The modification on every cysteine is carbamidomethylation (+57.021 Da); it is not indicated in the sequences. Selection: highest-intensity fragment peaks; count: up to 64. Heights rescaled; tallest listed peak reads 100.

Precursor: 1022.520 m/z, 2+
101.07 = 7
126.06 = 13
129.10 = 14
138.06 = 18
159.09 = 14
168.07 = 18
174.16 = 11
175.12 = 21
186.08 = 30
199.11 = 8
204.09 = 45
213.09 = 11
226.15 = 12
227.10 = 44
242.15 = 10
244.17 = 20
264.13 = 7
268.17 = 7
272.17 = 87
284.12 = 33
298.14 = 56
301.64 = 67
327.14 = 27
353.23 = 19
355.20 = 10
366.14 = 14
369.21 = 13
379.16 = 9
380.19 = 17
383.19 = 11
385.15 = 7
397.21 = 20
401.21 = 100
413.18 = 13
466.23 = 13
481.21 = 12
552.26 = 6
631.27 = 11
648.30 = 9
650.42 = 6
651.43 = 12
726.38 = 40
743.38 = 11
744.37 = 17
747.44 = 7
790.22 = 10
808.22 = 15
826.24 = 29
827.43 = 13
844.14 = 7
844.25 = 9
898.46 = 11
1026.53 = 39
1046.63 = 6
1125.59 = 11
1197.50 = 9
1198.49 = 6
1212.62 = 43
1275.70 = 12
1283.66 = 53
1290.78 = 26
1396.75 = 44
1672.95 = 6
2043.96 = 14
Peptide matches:
  GALENYLASVQATPLDPER [99%]
Chemical formula: C89H142N24O31 | Matched intensity: 33% | Cleavages seen: 11 of 18 | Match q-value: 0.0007 | Measured neutral mass: 2043.025 Da | Stretches of unproven order: G1-L3, E4-Y6, P14-D16, P17-E18
Assigned peaks: 175.12 y1+ +R, 401.21 y3+ +PE, 726.38 y6+ +PLD, 827.43 y7+ +T, 898.46 y8+ +A, 1026.53 y9+ +Q, 1125.59 y10+ +V, 1212.62 y11+ +S, 1283.66 y12+ +A, 1396.75 y13+ +L, 242.15 b3+ +GAL, 648.30 b6+ +ENY, 631.27 b6-NH3+, 743.38 b7-H2O+, 101.07 a2+, 552.26 int. PLDPE

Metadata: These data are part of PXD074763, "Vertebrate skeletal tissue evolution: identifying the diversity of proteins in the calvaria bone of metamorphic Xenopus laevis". Taxon: Xenopus laevis. Sample conditions: material: calvaria bone (frontoparietal); time: stage NF60 (metamorphic tadpole). Proteolysis was carried out with trypsin. Run on Q Exactive HF-X. Note that fragments of known charge are reported as if singly charged.